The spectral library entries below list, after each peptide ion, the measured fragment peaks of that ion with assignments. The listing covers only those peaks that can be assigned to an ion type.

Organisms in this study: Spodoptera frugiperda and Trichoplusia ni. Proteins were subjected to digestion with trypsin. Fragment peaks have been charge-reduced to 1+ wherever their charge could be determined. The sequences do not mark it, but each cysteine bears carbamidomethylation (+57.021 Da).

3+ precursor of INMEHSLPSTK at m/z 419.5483
(129.10 20%) <y1-H2O>
(130.09 19%) <y1-NH3>
(147.11 27%) <y1>
(200.14 4%) <a2>
(211.11 6%) <b2-NH3>
(216.63 4%) <y4++>
(218.10 20%) <internal NM-CO>
(225.10 9%) <internal HS>
(228.13 7%) <b2>
(230.15 10%) <y2-H2O>
(246.09 15%) <internal NM>
(248.16 25%) <y2>
(249.10 5%) <internal EH-H2O>
(267.11 9%) <internal EH>
(335.19 17%) <y3>
(375.13 8%) <internal NME>
(398.15 5%) <internal MEH>
(414.24 12%) <y4-H2O>
(432.25 100%) <y4>
(485.18 4%) <internal MEHS>
(512.19 10%) <internal NMEH>
(545.33 14%) <y5>
(563.27 5%) <y10-H2O++>
(614.35 5%) <y6-H2O>
(632.36 51%) <y6>
(684.31 4%) <a6>
(694.29 28%) <b6-H2O>
(712.31 17%) <b6>
(751.41 20%) <y7-H2O>
(769.42 84%) <y7>
(880.45 13%) <y8-H2O>
(898.47 34%) <y8>
(1029.50 19%) <y9>
(1126.52 26%) <y10-NH3>
(1143.55 29%) <y10>
How sure: 99%

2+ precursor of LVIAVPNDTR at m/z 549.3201
(112.09 6%) <Imm-R-NH3>
(158.09 14%) <y1-NH3>
(175.12 67%) <y1>
(185.16 94%) <a2>
(213.16 69%) <b2>
(259.14 6%) <y2-NH3>
(276.17 100%) <y2>
(284.20 25%) <internal VIA>
(326.24 21%) <b3>
(327.13 7%) <internal PND>
(397.28 11%) <b4>
(585.27 17%) <y5-NH3>
(602.29 88%) <y5>
(701.36 24%) <y6>
(772.39 43%) <y7>
(885.48 47%) <y8>
How sure: 99%